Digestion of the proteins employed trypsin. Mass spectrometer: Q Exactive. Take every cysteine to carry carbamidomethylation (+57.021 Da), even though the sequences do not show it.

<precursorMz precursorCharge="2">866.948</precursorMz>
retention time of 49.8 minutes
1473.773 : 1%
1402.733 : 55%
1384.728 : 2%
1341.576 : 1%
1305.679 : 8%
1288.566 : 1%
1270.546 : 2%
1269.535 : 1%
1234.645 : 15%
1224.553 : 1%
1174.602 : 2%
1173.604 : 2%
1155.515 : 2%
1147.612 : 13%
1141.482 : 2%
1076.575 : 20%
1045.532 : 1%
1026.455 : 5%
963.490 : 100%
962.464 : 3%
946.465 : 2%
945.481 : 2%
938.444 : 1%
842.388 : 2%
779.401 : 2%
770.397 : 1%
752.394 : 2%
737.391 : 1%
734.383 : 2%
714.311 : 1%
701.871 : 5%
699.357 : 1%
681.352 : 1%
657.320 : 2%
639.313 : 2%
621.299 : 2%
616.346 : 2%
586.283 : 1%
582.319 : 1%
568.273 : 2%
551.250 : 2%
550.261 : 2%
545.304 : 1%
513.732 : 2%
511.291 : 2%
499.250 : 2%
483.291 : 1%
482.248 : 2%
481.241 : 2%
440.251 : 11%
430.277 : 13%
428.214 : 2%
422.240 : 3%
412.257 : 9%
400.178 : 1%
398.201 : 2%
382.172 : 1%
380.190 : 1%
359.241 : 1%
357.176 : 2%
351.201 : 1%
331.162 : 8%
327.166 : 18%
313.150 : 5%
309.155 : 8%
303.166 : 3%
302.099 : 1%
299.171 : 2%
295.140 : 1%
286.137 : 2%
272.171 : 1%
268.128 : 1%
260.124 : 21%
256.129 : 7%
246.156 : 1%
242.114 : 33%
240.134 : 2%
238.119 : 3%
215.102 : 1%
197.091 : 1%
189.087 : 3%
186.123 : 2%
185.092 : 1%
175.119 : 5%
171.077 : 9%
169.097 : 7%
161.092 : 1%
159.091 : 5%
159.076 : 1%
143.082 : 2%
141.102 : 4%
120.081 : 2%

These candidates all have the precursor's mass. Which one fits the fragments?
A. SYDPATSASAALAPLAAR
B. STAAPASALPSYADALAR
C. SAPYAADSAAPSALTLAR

Choice B (STAAPASALPSYADALAR). Matched b and y ions per candidate: 3 for A, 25 for B and 5 for C.

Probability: 99%
Ions assigned: {"141.102": "internal-AP-CO", "143.082": "internal-AA", "159.076": "internal-AS", "161.092": "a2", "169.097": "internal-AP", "171.077": "b2-H2O", "175.119": "y1", "185.092": "internal-PS", "189.087": "b2", "238.119": "internal-PAS-H2O", "240.134": "internal-AAP", "242.114": "b3-H2O", "246.156": "y2", "256.129": "internal-PAS", "260.124": "b3", "303.166": "a4", "313.150": "b4-H2O", "327.166": "internal-APAS", "331.162": "b4", "359.241": "y3", "428.214": "b5", "430.277": "y4", "440.251": "internal-PASAL", "481.241": "b6-H2O", "482.248": "y9 2+", "499.250": "b6", "545.304": "y5", "568.273": "b7-H2O", "586.283": "b7", "616.346": "y6", "639.313": "b8-H2O", "657.320": "b8", "701.871": "y14 2+", "737.391": "y15 2+", "752.394": "b9-H2O", "770.397": "b9", "779.401": "y7", "945.481": "y9-H2O", "946.465": "y9-NH3", "963.490": "y9", "1076.575": "y10", "1147.612": "y11", "1234.645": "y12", "1305.679": "y13", "1384.728": "y14-H2O", "1402.733": "y14", "1473.773": "y15"}
Probable co-eluting peptide: QANEASGLAVDGEAFDPSQYGM[+15.9949]EAK (3+), giving y5 551.250, y6 714.311, y9 1026.455, y10 1141.482